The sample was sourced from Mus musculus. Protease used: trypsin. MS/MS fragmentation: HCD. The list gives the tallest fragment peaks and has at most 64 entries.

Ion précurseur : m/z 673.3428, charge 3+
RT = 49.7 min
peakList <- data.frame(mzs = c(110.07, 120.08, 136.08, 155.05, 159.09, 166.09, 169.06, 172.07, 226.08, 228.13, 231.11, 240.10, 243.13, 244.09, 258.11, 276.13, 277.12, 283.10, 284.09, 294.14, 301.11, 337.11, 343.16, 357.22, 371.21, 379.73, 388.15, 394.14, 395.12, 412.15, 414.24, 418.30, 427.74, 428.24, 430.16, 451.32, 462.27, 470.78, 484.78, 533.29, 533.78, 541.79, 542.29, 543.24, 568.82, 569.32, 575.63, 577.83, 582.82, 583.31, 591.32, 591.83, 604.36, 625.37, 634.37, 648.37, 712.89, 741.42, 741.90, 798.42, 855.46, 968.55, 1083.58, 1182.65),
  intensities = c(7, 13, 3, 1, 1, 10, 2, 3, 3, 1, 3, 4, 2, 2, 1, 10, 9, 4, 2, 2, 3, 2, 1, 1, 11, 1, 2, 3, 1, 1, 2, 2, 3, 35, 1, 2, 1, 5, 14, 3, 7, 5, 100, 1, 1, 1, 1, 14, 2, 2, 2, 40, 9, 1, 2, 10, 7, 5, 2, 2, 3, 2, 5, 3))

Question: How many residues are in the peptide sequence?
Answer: 15 amino acid residues.

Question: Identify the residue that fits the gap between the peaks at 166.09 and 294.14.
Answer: Gap: 128.05 | Match: glutamine (Q) | Residue mass: 128.06

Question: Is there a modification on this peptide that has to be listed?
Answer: Yes. On the peptide: a TMTpro tag on the N-terminus.

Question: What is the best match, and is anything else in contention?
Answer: (tmtpro)-LGEHNIDVLEGNEQF
Probability correct: 0.99

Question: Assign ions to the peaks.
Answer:
542.29 → b7^2
591.83 → b8^2
428.24 → b5^2
484.78 → b6^2
120.08 → imm F
371.21 → b4^2
276.13 → y2-18
648.37 → b9^2
166.09 → y1
277.12 → y2-17
604.36 → b3
110.07 → imm H
533.78 → b7-17^2
712.89 → b10^2
741.42 → b4
1083.58 → b7
240.10 → int EQ-18
283.10 → int EGN-18
533.29 → b7-18^2
226.08 → int NE-18
855.46 → b5
301.11 → int EGN
1182.65 → b8
172.07 → int GN
583.31 → b8-17^2
244.09 → int NE
294.14 → y2
798.42 → b12^2
968.55 → b6
243.13 → int LE
582.82 → b8-18^2
418.30 → b1
258.11 → int EQ
343.16 → int NID
430.16 → int EGNE
228.13 → int NI

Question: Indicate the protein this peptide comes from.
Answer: Trypsin (P00761, Sus scrofa), residues 58 to 72.